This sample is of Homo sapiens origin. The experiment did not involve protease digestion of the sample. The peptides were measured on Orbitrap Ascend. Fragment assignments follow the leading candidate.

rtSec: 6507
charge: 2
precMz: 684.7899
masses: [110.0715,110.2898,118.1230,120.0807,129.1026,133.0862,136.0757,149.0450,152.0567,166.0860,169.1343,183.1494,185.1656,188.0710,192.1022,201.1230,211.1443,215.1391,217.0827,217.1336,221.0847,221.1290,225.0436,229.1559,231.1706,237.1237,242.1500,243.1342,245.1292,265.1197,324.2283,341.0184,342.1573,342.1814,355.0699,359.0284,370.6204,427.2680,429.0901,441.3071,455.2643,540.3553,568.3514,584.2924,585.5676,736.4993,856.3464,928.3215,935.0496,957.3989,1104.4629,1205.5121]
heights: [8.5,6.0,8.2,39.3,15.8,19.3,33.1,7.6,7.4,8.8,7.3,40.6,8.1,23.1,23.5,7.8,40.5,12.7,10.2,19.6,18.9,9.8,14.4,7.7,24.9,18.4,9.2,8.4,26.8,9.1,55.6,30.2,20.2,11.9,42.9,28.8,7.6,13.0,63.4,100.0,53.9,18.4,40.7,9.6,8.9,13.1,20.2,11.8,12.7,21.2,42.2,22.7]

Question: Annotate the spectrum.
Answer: 342.1573 y2; 856.3464 y6; 957.3989 y7; 1104.4629 y8; 1205.5121 y9; 265.1197 b2; 237.1237 a2; 110.0715 Imm-H; 120.0807 Imm-F; 136.0757 Imm-Y

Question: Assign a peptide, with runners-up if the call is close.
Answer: YTFTGYYMHW (prob. 99%)

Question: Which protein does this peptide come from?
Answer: Immunoglobulin heavy variable 1-2 (IGHV1-2, P23083), residues 46 to 55.